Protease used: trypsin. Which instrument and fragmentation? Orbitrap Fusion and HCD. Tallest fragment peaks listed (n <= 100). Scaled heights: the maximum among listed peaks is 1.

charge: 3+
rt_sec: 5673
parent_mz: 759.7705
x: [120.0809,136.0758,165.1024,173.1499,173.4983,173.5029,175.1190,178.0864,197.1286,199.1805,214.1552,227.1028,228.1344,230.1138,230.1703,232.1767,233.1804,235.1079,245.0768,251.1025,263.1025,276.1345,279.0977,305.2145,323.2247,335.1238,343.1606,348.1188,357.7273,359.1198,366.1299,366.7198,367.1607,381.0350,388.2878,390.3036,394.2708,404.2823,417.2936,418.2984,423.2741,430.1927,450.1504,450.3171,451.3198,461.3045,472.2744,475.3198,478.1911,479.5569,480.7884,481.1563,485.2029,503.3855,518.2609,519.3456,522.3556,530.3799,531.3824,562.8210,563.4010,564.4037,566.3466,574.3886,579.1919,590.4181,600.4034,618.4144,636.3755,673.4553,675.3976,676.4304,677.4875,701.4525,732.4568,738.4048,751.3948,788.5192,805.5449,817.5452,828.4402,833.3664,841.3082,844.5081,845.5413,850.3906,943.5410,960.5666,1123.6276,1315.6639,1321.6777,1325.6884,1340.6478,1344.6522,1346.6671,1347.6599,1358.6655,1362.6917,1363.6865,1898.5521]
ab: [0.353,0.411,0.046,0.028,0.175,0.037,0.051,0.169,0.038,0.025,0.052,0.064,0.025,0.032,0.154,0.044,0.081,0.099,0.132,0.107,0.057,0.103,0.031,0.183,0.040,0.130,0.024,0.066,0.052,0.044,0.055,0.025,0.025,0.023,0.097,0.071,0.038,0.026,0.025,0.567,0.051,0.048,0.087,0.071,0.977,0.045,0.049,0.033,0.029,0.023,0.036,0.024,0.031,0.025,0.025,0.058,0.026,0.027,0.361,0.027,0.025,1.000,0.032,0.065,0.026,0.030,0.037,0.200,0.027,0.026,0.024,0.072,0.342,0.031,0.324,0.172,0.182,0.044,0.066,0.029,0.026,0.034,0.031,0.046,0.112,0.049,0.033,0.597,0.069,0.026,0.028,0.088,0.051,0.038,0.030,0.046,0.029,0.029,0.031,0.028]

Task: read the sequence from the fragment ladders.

Neutral mass 2276.290 Da (precursor m/z 759.7705, 3+).

y series, read from the C-terminus, beginning at water plus a proton (19.018):
y1 451.3198: +432.3020 = K(+304.21)
y2 564.4037: +113.0839 = L/I
y3 677.4875: +113.0838 = L/I
y4 805.5449: +128.0574 = Q
The gap from the last y ion to the whole peptide (MH+) is 1471.75, which corresponds to a gap, not read here

b-ion series, N-terminus onward, starting at 1.007 (a proton):
b1 418.2984: +417.2911 = L/I with the terminal +304.21
b2 531.3824: +113.0840 = L/I
b3 618.4144: +87.0320 = S
b4 732.4568: +114.0424 = N
b5 845.5413: +113.0845 = L/I
b6 960.5666: +115.0253 = D
b7 1123.6276: +163.0610 = Y
b9 1325.6884: +202.0608 = possibly A + M, or D + S

Joining the ladders at b 1325.6884 and y 805.5449: 147.07 = F

Reading, N- to C-terminus: [TMTpro]-LLSNLDY[202.0608 Da]FQLLK[TMTpro] (unresolved stretches are given as masses). L = Leu or Ile.

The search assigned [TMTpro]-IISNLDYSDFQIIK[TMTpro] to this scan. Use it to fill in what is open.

Gap 202.0608 -> SD (202.059)
Whole peptide: calculated 2276.291 Da, measured 2276.290.

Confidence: very high, 99%
Annotation: {"imm(F)": 120.08, "imm(Y)": 136.08, "internal NL": 228.13, "internal DF-28": 235.11, "internal YS": 251.10, "internal DF": 263.10, "internal FQ": 276.13, "internal DY": 279.10, "whole tag": 305.21, "internal NLD": 343.16, "internal DYS-18": 348.12, "internal DYS": 366.13, "a1": 390.30, "b1": 418.30, "internal SNLD": 430.19, "y1": 451.32, "internal SDFQ": 478.19, "internal DYSD": 481.16, "a2": 503.39, "b2": 531.38, "y2": 564.40, "a3": 590.42, "b3-18": 600.40, "b3": 618.41, "y3": 677.49, "b4": 732.46, "y4-17": 788.52, "y4": 805.54, "a5": 817.55, "b5": 845.54, "b6-17": 943.54, "b6": 960.57, "b7": 1123.63, "b9": 1325.69}